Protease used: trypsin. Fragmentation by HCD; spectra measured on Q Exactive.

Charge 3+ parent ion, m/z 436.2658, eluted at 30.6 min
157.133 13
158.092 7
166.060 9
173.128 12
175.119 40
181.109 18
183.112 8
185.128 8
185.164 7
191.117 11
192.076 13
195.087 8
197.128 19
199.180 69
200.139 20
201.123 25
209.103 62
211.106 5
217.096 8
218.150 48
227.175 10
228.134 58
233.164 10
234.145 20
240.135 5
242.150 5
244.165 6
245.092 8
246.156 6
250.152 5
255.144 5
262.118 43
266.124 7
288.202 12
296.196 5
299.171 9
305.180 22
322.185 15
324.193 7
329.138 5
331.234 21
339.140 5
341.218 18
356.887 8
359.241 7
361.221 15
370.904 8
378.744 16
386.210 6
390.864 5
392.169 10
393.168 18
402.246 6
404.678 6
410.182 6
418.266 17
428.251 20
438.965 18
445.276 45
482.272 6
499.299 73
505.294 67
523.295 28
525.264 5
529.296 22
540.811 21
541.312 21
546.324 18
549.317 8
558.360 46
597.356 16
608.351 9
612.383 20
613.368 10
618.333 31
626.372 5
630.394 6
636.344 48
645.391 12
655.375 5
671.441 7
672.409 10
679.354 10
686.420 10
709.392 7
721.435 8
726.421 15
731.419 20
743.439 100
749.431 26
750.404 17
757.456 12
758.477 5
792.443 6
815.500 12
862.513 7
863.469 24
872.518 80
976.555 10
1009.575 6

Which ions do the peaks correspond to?
218.15	y2
331.23	y3
445.28	y4
558.36	y5
671.44	y6
758.48	y7
815.50	y8
872.52	y9
1009.58	y10
505.29	y10 2+
540.81	y11 2+
597.36	y12 2+
227.18	b2
549.32	b6
636.34	b7
749.43	b8
862.51	b9
976.56	b10
200.14	y2-H2O
201.12	y2-NH3
428.25	y4-NH3
618.33	b7-H2O
731.42	b8-H2O
199.18	a2
608.35	a7
721.44	a8
266.12	int. AHG
299.17	int. NLA
322.19	int. IAH
339.14	int. HGGS
341.22	int. LLN
541.31	y11 2+ isotope

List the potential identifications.
LIAHGGSLLNLAK 99%

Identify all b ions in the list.
b2, b6, b7, b8, b9 and b10.